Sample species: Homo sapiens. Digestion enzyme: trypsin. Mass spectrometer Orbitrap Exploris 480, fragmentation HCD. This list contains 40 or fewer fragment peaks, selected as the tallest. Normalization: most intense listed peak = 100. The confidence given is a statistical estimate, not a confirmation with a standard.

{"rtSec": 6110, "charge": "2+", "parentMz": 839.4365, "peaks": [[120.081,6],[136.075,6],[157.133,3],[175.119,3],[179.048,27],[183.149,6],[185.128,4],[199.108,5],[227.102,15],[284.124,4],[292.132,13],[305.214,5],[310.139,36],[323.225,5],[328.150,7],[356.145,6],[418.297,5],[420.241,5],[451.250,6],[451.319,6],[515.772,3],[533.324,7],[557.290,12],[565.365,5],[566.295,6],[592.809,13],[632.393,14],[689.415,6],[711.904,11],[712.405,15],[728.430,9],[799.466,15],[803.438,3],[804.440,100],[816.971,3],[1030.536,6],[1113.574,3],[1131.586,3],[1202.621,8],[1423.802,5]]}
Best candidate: (tmtpro)-DIVGDPETALALC(cam) - confident, 99%
Elemental formula: C66[13C]7H121N15[15N]2O25S
Monoisotopic mass: 1676.8616 Da
Error: -1.9 ppm
Intensity explained: 63%
Cleavages seen: 10 of 12
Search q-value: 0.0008
From protein: Isoform 2C2A of Collagen alpha-2(VI) chain (COL6A2, P12110-2)
Residues: 906-918
Protein's organism: Homo sapiens
Labelled peaks: internal-AL-CO 157.133; y1 179.048; internal-AL 185.128; internal-PE-CO 199.108; internal-PE 227.102; y2 292.132; tag ion 305.214; internal-PET-H2O 310.139; internal-PET 328.150; b1 420.241; b2 533.324; b3 632.393; b4 689.415; b5 804.440; b7 1030.536; b8-H2O 1113.574; b8 1131.586; b9 1202.621